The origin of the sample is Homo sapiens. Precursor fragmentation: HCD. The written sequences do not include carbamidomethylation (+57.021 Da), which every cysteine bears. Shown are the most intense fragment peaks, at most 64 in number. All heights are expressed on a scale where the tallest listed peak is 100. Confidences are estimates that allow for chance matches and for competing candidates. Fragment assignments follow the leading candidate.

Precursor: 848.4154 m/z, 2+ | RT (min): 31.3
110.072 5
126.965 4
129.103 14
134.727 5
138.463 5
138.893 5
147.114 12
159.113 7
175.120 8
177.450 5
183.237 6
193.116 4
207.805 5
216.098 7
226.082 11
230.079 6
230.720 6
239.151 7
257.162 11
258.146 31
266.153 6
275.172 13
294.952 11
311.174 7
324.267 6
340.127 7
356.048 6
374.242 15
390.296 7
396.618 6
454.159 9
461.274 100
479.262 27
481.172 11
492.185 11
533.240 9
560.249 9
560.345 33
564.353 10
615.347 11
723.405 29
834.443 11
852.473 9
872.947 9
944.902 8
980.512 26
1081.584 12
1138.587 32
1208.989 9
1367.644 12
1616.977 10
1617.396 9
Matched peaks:
ion	m/z
y1-H2O	129.103
y1	147.114
internal SQ	216.098
internal ND	230.079
y2-H2O	257.162
y2-NH3	258.146
y2	275.172
b3-H2O	311.174
y3	374.242
y4	461.274
y5	560.345
y6	723.405
y7-NH3	834.443
y8	980.512
y10	1138.587
y12	1367.644
Matches: {"LSQNDGTEQYVSVQK": "almost certain"}
Share of listed intensity explained: 55%
Cleavages seen: 9 of 14
Protein match: Chymotrypsin-like elastase family member 1 (CELA1, Q9UNI1)
Taxon: Homo sapiens
Stretches of unproven order: L1-Q3, N4-D5, G6-T7, E8-Q9